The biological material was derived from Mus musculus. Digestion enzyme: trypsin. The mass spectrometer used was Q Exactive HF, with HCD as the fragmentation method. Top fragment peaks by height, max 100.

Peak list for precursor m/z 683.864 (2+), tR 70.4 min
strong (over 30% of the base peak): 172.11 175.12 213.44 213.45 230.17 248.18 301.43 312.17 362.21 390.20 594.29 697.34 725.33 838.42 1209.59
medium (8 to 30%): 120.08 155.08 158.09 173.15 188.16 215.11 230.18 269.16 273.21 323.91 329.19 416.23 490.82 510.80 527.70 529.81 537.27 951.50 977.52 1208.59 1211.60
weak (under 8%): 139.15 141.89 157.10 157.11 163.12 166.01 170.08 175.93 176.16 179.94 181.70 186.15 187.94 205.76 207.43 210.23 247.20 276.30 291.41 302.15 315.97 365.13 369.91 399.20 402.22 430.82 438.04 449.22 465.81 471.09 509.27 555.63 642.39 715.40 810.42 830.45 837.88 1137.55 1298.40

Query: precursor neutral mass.
Evaluating 2 × (m/z − 1.00728) gives 1365.713 Da.

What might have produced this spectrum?
(+229.16)-C(+57.02)FGMLLSPGR
Conf.: 99%

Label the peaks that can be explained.
Imm-F 120.08; y1-H2O 157.11; y1-NH3 158.09; y1 175.12; y2-NH3 215.11; intact tag 230.17; int. GML 302.15; y3-NH3 312.17; y3 329.19; a1 362.21; b1 390.20; y4-NH3 399.20; y4 416.23; int. FGML 449.22; a2 509.27; b2 537.27; b3 594.29; y6 642.39; a4 697.34; b4 725.33; a5 810.42; y8 830.45; b5 838.42; b6 951.50; y9 977.52